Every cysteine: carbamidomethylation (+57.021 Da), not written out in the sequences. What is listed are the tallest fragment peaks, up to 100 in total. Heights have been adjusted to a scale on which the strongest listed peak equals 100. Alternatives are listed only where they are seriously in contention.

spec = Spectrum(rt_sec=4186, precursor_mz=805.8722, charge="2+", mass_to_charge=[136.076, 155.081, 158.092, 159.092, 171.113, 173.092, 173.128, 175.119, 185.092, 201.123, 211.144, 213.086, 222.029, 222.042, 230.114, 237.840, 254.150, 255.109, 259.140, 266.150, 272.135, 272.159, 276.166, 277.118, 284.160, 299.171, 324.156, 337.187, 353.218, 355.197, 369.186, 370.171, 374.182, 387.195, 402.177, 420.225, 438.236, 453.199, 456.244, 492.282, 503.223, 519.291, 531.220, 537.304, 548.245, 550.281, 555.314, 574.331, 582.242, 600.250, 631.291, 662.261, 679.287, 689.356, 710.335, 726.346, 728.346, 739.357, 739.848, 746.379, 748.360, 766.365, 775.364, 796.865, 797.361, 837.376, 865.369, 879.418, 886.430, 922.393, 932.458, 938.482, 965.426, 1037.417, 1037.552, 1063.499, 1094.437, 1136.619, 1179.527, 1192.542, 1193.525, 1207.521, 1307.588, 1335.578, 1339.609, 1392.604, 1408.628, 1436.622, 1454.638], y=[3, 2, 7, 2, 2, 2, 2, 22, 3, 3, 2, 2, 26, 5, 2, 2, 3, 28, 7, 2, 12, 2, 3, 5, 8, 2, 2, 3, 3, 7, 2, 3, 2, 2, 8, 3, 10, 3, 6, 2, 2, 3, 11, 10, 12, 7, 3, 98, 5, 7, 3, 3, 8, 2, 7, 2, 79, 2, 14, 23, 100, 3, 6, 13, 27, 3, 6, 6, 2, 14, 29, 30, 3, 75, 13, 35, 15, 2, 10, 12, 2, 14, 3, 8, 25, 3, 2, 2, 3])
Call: DRFEMWGDGLQTR (99%)
PTMs: none
Calculated mass: 1609.7307 Da
Precursor mass error: -0.5 ppm
Matched intensity: 68%
Backbone bonds with an ion: 12 of 12
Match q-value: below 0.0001
Order not shown by the fragments: none
Assigned peaks: 748.360: y12^2; 574.331: y5; 1037.417: b8; 1063.499: y9; 932.458: y8; 255.109: b2-NH3; 797.361: precursor-NH3^2; 1339.609: y11; 746.379: y7; 175.119: y1; 1094.437: b9; 922.393: b7; 739.848: y12-NH3^2; 1207.521: b10; 796.865: precursor-H2O^2; 548.245: b4; 1192.542: y10; 272.135: b2; 531.220: b4-NH3; 1179.527: a10; 402.177: b3-NH3; 679.287: b5; 1335.578: b11; 158.092: y1-NH3; 259.140: y2-NH3; 865.369: b6; 277.118: internal FE; 1307.588: a11; 662.261: b5-NH3; 276.166: y2; 837.376: a6; 689.356: y6; 387.195: y3-NH3; 1436.622: b12; 159.092: Imm-W; 171.113: internal GL; 230.114: internal QT; 1408.628: a12; 739.357: y12-H2O^2; 299.171: internal GLQ

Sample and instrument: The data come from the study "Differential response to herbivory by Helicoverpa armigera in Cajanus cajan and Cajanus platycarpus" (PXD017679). Sample species: Cajanus cajan. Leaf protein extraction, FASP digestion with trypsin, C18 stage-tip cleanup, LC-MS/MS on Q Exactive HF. Experimental condition: material: leaf. Peptides were produced with trypsin as the protease. Instrument | Q Exactive HF.